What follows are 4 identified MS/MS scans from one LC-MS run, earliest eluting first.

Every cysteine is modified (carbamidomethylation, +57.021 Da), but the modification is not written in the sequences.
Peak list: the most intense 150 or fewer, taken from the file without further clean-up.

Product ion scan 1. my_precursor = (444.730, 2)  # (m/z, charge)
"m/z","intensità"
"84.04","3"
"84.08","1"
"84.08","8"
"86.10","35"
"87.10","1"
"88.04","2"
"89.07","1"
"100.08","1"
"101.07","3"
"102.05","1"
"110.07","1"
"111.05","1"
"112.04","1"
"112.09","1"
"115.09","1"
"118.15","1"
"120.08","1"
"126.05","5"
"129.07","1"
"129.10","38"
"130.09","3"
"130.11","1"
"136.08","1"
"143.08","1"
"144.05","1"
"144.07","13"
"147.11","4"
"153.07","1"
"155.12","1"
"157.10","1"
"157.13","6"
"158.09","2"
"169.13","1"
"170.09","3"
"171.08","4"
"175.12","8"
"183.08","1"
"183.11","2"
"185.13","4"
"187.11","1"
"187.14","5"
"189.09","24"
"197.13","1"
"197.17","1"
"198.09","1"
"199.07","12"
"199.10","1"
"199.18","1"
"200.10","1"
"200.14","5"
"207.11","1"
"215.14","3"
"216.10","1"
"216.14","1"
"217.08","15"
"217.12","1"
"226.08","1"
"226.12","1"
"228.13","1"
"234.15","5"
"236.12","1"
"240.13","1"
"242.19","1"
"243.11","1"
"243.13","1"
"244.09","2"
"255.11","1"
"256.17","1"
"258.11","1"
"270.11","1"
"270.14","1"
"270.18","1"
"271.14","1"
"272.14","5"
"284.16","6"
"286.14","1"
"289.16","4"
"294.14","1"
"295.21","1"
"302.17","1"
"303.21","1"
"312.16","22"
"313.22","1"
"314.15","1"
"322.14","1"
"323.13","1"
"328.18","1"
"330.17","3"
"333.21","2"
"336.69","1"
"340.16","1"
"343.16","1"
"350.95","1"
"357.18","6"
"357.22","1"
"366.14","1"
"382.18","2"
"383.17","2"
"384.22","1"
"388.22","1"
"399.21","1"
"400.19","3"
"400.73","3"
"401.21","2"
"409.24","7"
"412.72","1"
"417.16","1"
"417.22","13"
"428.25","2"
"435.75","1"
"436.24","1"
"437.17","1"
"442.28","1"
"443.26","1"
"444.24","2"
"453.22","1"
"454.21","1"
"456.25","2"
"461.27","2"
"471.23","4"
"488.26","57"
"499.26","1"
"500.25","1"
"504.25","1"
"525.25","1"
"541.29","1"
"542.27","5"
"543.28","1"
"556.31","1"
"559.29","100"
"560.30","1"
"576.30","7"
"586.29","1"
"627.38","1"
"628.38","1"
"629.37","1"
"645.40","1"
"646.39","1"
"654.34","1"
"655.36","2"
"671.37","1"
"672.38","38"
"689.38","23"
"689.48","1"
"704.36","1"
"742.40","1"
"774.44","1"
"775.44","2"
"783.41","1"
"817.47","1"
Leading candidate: DTLAAQNR 99%
Measured neutral mass: 887.445 Da; Residues the ladder does not order: D1-T2
Ions assigned: imm Q-NH3 84.04; imm L/I 86.10; imm L/I M+1 87.10; a(1)+ 88.04; imm Q 101.07; imm R-NH3 112.09; AA-CO internal 115.09; AA internal 143.08; LA-CO internal 157.13; y(1)-NH3+ 158.09; y(1)+ 175.12; LA internal 185.13; TL-CO internal 187.14; a(2)+ 189.09; TL-H2O internal 197.13; b(2)-H2O+ 199.07; AQ internal 200.10; TL internal 215.14; b(2)+ 217.08; y(4)-NH3++ 236.12; QN internal 243.11; LAA internal 256.17; AAQ internal 271.14; y(2)-NH3+ 272.14; y(2)+ 289.16; a(3)+ 302.17; b(3)-H2O+ 312.16; AQN internal 314.15; y(6)-NH3++ 328.18; b(3)+ 330.17; y(6)++ 336.69; LAAQ internal 384.22; y(3)-H2O+ 399.21; y(3)-NH3+ 400.19; b(4)+ 401.21; y(3)+ 417.22; y(4)-NH3+ 471.23; y(4)+ 488.26; y(5)-NH3+ 542.27; y(5)-NH3+ M+1 543.28; y(5)+ 559.29; y(5)+ M+1 560.30; y(6)+ 672.38
Probable co-eluting peptide: AKLDQVSK (2+, m/z 444.76): y(1)+ 147.11; b(2)+ 200.14; y(2)+ 234.15; b(3)+ 313.22; y(3)+ 333.21; b(4)+ 428.25; y(4)+ 461.27; b(5)+ 556.31; y(5)+ 576.30; y(6)+ 689.38; y(7)+ 817.47

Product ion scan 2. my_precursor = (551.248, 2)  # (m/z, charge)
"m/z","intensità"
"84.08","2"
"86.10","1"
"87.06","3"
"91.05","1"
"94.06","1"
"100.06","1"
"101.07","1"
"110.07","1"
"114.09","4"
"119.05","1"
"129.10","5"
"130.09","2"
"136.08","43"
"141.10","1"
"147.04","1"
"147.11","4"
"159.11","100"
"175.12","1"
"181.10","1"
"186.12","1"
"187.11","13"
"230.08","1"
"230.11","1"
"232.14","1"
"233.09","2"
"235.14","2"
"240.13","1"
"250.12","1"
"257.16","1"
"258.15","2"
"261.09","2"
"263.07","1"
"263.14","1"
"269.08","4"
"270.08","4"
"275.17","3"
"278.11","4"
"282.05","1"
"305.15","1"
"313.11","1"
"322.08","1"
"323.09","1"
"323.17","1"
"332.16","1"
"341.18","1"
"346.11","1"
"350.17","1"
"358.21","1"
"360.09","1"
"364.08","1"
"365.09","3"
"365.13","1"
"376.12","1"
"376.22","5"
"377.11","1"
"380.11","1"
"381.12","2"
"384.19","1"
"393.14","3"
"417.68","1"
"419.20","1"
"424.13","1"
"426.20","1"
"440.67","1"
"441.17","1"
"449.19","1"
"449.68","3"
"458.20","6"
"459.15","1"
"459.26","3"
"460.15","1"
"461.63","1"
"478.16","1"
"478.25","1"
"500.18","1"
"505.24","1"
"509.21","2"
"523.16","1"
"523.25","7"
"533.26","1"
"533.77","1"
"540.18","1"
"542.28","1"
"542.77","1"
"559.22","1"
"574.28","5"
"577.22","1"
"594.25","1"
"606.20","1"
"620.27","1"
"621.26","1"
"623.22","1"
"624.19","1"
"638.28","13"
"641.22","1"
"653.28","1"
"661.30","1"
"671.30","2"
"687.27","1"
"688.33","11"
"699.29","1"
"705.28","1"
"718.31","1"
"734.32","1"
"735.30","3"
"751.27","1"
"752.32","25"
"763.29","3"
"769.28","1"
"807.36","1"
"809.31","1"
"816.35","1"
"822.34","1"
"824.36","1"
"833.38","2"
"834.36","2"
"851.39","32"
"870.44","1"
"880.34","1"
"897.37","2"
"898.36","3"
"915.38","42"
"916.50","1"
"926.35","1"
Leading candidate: SVYNDM[Oxidation]TQK 99%
Measured neutral mass: 1100.481 Da; Residues the ladder does not order: S1-V2
Ions assigned: imm K-NH3 84.08; imm N 87.06; imm Q 101.07; y(1)-H2O+ 129.10; y(1)-NH3+ 130.09; imm Y 136.08; y(1)+ 147.11; a(2)+ 159.11; b(2)+ 187.11; ND internal 230.08; TQ internal 230.11; VY-CO internal 235.14; YN-CO internal 250.12; y(2)-H2O+ 257.16; y(2)-NH3+ 258.15; DM[Oxidation] internal 263.07; VY internal 263.14; y(2)+ 275.17; YN internal 278.11; b(3)-H2O+ 332.16; b(3)+ 350.17; y(3)-H2O+ 358.21; y(3)+ 376.22; NDM[Oxidation] internal 377.11; YND internal 393.14; y(7)-CH4SO++ 426.20; y(7)-H2O++ 449.19; y(7)-NH3++ 449.68; y(7)++ 458.20; y(4)-CH4SO+ 459.26; NDM[Oxidation]T internal 478.16; y(4)-H2O+ 505.24; y(4)+ 523.25; YNDM[Oxidation] internal 540.18; y(5)-CH4SO+ 574.28; y(5)-H2O+ 620.27; y(5)-NH3+ 621.26; y(5)+ 638.28; y(6)-CH4SO+ 688.33; y(6)-H2O+ 734.32; y(6)-NH3+ 735.30; y(6)+ 752.32; y(7)-CH4SO+ 851.39; y(7)-H2O+ 897.37; y(7)-NH3+ 898.36; y(7)+ 915.38

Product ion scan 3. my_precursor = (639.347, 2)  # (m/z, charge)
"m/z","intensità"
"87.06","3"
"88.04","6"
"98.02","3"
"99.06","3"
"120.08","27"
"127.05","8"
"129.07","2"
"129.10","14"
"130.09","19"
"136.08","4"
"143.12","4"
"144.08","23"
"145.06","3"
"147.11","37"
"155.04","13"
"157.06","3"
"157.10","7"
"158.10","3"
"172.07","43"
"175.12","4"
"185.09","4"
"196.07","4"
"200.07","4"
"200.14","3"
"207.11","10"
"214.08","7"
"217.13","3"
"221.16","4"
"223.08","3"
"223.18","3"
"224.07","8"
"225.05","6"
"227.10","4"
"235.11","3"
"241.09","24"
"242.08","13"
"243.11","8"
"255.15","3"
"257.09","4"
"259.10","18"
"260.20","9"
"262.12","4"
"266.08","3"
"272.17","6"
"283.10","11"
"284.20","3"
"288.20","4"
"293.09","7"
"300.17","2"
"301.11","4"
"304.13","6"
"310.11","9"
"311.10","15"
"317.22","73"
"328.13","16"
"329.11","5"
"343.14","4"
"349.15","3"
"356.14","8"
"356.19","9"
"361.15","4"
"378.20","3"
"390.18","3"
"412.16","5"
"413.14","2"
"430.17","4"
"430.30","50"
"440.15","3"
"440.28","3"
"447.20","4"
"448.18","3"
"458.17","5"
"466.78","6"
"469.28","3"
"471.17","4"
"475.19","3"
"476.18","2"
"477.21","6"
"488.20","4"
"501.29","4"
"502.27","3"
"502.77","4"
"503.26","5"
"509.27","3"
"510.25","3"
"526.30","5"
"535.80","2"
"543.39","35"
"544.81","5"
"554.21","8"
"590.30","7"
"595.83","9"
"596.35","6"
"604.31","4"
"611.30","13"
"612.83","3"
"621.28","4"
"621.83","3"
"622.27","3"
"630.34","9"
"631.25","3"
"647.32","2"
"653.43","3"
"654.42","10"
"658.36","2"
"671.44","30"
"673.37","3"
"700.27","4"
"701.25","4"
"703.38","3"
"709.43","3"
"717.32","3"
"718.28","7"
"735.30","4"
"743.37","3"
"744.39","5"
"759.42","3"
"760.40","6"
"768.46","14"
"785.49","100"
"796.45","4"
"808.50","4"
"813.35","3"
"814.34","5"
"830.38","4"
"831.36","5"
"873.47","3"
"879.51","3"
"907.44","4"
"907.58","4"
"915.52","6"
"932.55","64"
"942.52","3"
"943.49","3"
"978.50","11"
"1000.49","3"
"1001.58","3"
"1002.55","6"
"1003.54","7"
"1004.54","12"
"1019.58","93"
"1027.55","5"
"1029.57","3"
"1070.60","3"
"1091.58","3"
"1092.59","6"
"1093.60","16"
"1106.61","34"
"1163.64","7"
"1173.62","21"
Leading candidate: NGSSFNQLLGIK 99%
Measured neutral mass: 1276.679 Da; Residues the ladder does not order: none
Ions assigned: a(1)+ 87.06; imm F 120.08; GS-H2O internal 127.05; y(1)-H2O+ 129.10; y(1)-NH3+ 130.09; a(2)+ 144.08; GS internal 145.06; y(1)+ 147.11; b(2)-NH3+ 155.04; b(2)+ 172.07; SF-CO internal 207.11; SF internal 235.11; b(3)-H2O+ 241.09; b(3)-NH3+ 242.08; NQ internal 243.11; b(3)+ 259.10; y(2)+ 260.20; FN internal 262.12; LLG internal 284.20; y(3)+ 317.22; b(4)-H2O+ 328.13; b(4)-NH3+ 329.11; SFN internal 349.15; NQL internal 356.19; FNQ internal 390.18; y(4)+ 430.30; y(8)++ 466.78; NQLL internal 469.28; b(5)-H2O+ 475.19; b(5)-NH3+ 476.18; SFNQ internal 477.21; y(9)-H2O++ 501.29; FNQL internal 503.26; y(5)+ 543.39; y(10)-H2O++ 544.81; parent-H2O++ 630.34; y(6)-NH3+ 654.42; y(6)+ 671.44; b(7)-NH3+ 718.28; b(7)+ 735.30; y(7)-NH3+ 768.46; y(7)+ 785.49; b(8)-H2O+ 830.38; b(8)-NH3+ 831.36; y(8)-NH3+ 915.52; y(8)+ 932.55; b(10)-H2O+ 1000.49; y(9)-H2O+ 1001.58; y(9)-NH3+ 1002.55; y(9)+ 1019.58; y(10)+ 1106.61; y(11)+ 1163.64

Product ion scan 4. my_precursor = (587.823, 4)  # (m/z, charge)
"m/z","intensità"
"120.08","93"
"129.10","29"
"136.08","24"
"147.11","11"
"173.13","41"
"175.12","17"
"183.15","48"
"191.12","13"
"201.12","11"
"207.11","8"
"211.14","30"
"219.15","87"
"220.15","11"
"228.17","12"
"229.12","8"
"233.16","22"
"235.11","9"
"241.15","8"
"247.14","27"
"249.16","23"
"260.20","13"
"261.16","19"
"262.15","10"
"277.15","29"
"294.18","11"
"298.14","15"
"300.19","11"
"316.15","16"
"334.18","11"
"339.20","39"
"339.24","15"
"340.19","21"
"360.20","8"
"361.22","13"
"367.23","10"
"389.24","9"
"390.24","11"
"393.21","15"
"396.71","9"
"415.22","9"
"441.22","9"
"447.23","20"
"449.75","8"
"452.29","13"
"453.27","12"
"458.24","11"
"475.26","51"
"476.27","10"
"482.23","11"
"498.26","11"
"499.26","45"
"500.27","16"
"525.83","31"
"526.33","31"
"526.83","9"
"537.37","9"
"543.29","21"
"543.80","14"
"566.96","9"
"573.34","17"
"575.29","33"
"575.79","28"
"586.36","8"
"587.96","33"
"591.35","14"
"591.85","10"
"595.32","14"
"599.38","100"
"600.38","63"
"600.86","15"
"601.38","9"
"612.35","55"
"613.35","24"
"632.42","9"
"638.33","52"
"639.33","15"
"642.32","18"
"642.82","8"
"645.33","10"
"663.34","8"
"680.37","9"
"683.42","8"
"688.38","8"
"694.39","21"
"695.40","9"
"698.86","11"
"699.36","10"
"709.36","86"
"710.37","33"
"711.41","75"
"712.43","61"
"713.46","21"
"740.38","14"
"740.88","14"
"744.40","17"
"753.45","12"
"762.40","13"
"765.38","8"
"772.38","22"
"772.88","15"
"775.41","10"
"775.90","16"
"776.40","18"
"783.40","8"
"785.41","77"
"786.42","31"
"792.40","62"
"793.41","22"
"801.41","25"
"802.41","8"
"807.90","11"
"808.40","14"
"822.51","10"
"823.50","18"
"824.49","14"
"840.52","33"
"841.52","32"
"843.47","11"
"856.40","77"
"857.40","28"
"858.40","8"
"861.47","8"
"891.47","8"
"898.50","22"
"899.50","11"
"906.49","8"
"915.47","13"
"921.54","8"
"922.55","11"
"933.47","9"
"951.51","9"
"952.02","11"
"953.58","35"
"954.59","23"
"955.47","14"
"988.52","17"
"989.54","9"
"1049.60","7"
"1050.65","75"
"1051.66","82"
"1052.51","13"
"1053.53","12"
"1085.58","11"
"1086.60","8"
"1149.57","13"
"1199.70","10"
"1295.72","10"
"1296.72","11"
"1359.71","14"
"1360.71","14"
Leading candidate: VFSIDTVVKPLPPVM[Oxidation]AYNVSR 99%
Measured neutral mass: 2347.263 Da; Residues the ladder does not order: V1-F2, D5-T6, P10-L11
Ions assigned: imm F 120.08; imm Y 136.08; y(1)+ 175.12; a(2)+ 219.15; a(2)+ M+1 220.15; b(2)+ 247.14; y(2)+ 262.15; PPV internal 294.18; TVV internal 300.19; b(3)+ 334.18; KPL internal 339.24; y(3)+ 361.22; DTVV internal 415.22; PPVM[Oxidation] internal 441.22; y(4)-NH3+ 458.24; y(4)+ 475.26; y(4)+ M+1 476.27; y(10)-CH4SO++ 543.29; y(10)++ 575.29; y(10)++ M+1 575.79; b(11)-H2O++ 591.35; b(11)-H2O++ M+1 591.85; y(5)+ 638.33; y(5)+ M+1 639.33; b(6)-H2O+ 645.33; b(6)+ 663.34; y(6)+ 709.36; y(6)+ M+1 710.37; y(13)++ 744.40; b(7)+ 762.40; y(7)-CH4SO+ 792.40; y(7)-CH4SO+ M+1 793.41; y(15)++ 843.47; y(7)+ 856.40; y(7)+ M+1 857.40; y(7)+ M+2 858.40; b(8)+ 861.47; y(8)-CH4SO+ 891.47; y(17)++ 951.51; y(17)++ M+1 952.02; y(8)+ 955.47; y(9)-CH4SO+ 988.52; y(9)+ 1052.51; y(10)+ 1149.57; b(11)+ 1199.70; y(12)-CH4SO+ 1295.72; y(12)-CH4SO+ M+1 1296.72; y(12)+ 1359.71; y(12)+ M+1 1360.71
Probable co-eluting peptide: KQNQLVPLQIPLELK (3+, m/z 587.69): y(1)+ 147.11; y(2)+ 260.20; y(3)+ 389.24; b(4)+ 499.26; y(5)+ 599.38; b(5)+ 612.35; b(6)+ 711.41; y(7)+ 840.52; b(9)+ 1049.60; y(9)+ 1050.65

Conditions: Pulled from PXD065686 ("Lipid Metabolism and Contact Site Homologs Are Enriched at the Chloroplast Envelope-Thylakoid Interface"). Sample species: Lathyrus oleraceus. The sample: material: chloroplast membrane fraction; extract: sucrose gradient membrane fraction, in-gel tryptic digest. The proteins underwent trypsin digestion. Instrument: Orbitrap Eclipse.